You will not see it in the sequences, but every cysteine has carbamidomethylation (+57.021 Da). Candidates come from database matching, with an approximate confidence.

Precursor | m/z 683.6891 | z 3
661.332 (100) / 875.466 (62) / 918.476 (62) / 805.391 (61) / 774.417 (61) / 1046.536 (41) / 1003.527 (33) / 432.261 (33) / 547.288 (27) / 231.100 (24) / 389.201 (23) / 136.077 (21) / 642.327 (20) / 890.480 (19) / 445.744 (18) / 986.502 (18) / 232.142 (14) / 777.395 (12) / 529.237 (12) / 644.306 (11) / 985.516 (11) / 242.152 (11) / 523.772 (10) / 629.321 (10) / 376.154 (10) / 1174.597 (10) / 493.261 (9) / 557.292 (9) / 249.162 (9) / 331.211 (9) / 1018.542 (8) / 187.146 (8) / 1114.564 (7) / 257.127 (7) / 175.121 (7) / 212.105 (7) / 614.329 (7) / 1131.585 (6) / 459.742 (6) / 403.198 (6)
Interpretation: GGEERLYLQQTLNDTVGR
Match probability: 99%
Close rivals: none close
Formula: C86H141N27O31; Calculated monoisotopic mass: 2048.0287 Da; Mass error: +8.2 ppm; Matched intensity: 88%; Cleavages seen: 13 of 17; Protein's organism: Homo sapiens; Observed mass: 2048.045 Da
Peak identities:
136.08 imm. Y
175.12 y1+
232.14 y2+
242.15 internal LQ
257.13 internal QQ
331.21 y3+
403.20 b7++
432.26 y4+
459.74 b8++
493.26 y9-H2O++
523.77 b9++
529.24 b5+
547.29 y5+
557.29 y10-H2O++
614.33 y11-NH3++
629.32 b11-H2O++
642.33 b6+
644.31 y6-NH3+
661.33 y6+
774.42 y7+
777.40 a7+
805.39 b7+
875.47 y8+
890.48 a8+
918.48 b8+
985.52 y9-H2O+
986.50 y9-NH3+
1003.53 y9+
1018.54 a9+
1046.54 b9+
1114.56 y10-NH3+
1131.59 y10+
1174.60 b10+

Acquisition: Derived from Homo sapiens. Digestion was done with trypsin. The method of fragmentation was HCD.